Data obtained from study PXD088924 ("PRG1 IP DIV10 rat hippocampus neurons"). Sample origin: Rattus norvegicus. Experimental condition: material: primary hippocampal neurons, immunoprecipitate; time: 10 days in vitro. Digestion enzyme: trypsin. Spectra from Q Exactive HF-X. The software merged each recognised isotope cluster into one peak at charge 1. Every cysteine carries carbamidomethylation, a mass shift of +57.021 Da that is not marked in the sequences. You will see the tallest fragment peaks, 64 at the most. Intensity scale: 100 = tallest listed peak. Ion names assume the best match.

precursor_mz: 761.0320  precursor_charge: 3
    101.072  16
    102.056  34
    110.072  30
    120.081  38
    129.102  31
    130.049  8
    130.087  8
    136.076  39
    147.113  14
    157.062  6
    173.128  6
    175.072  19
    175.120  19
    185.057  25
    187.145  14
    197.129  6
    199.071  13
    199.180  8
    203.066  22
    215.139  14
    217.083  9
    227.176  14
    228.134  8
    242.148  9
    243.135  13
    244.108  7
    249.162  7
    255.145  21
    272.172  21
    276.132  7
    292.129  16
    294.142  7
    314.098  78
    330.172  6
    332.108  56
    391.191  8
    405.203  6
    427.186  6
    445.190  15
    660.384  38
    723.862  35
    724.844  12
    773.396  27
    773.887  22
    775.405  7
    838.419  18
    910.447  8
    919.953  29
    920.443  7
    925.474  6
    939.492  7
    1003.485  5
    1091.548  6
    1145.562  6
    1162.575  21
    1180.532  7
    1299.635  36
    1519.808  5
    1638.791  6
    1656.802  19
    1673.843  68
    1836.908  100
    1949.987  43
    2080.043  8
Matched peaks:
* 101.072 = Imm-Q
* 102.056 = Imm-E
* 110.072 = Imm-H
* 120.081 = Imm-F
* 136.076 = Imm-Y
* 175.072 = a2
* 175.120 = y1
* 185.057 = b2-H2O
* 199.071 = int. SE-H2O
* 203.066 = b2
* 215.139 = int. EL-CO
* 217.083 = int. SE
* 228.134 = int. QV
* 242.148 = int. GAI
* 243.135 = int. EL
* 255.145 = y2-NH3
* 272.172 = y2
* 292.129 = int. YQ
* 314.098 = b3-H2O
* 332.108 = b3
* 427.186 = b4-H2O
* 445.190 = b4
* 660.384 = y6
* 723.862 = y12++
* 773.396 = y13++
* 775.405 = y7
* 910.447 = y15-NH3++
* 1091.548 = y9
* 1145.562 = y10-NH3
* 1162.575 = y10
* 1299.635 = y11
* 1656.802 = y14-NH3
* 1673.843 = y14
* 1836.908 = y15
* 1949.987 = y16
Assignment: DSELYQVFHACRDFGAIPR
Estimated confidence: 99%
Chemical formula: C101H149N29O30S | Monoisotopic mass: 2280.0746 Da | Error: -0.2 ppm | Intensity explained: 76% | Cleavages seen: 13 of 18 | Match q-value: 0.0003 | Protein match: Dihydropyrimidinase-related protein 5 (Dpysl5, Q9JHU0) | Position in protein: 171-189 | Organism: Rattus norvegicus | Measured neutral mass: 2280.074 Da | Order taken from the database: D1-S2, C11-R12, F14-I17